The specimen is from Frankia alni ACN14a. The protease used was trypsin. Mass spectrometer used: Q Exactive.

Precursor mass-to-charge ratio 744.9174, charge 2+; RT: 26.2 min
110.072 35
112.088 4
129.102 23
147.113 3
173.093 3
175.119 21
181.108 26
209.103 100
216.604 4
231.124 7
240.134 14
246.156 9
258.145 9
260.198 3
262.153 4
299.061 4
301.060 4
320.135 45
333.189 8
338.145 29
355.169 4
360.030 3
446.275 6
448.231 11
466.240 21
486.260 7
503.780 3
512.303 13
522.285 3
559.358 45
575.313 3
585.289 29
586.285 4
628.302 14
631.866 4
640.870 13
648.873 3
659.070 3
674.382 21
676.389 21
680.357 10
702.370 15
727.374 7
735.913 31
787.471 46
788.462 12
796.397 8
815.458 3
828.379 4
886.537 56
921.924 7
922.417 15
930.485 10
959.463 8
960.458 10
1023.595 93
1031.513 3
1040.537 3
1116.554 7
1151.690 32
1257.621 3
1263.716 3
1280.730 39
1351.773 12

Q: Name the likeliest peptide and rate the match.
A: HAEKHVIDLIASR
Confidence: 99%

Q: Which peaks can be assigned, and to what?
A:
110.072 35 imm. H
112.088 4 imm. R-NH3
129.102 23 ?
147.113 3 ?
173.093 3 ?
175.119 21 y1
181.108 26 a2
209.103 100 b2
216.604 4 ?
231.124 7 ?
240.134 14 int(EK-H2O)
246.156 9 ?
258.145 9 int(EK)
260.198 3 ?
262.153 4 y2
299.061 4 ?
301.060 4 ?
320.135 45 b3-H2O
333.189 8 y3
338.145 29 b3
355.169 4 ?
360.030 3 ?
446.275 6 y4
448.231 11 b4-H2O
466.240 21 b4
486.260 7 ?
503.780 3 ?
512.303 13 y9²⁺
522.285 3 b9²⁺
559.358 45 y5
575.313 3 ?
585.289 29 b5-H2O
586.285 4 ?
628.302 14 ?
631.866 4 y11-H2O²⁺
640.870 13 y11²⁺
648.873 3 ?
659.070 3 ?
674.382 21 y6
676.389 21 y12²⁺
680.357 10 ?
702.370 15 b6
727.374 7 ?
735.913 31 precursor-H2O²⁺
787.471 46 y7
788.462 12 ?
796.397 8 ?
815.458 3 b7
828.379 4 ?
886.537 56 y8
921.924 7 ?
922.417 15 ?
930.485 10 b8
959.463 8 ?
960.458 10 ?
1023.595 93 y9
1031.513 3 ?
1040.537 3 ?
1116.554 7 ?
1151.690 32 y10
1257.621 3 ?
1263.716 3 y11-NH3
1280.730 39 y11
1351.773 12 y12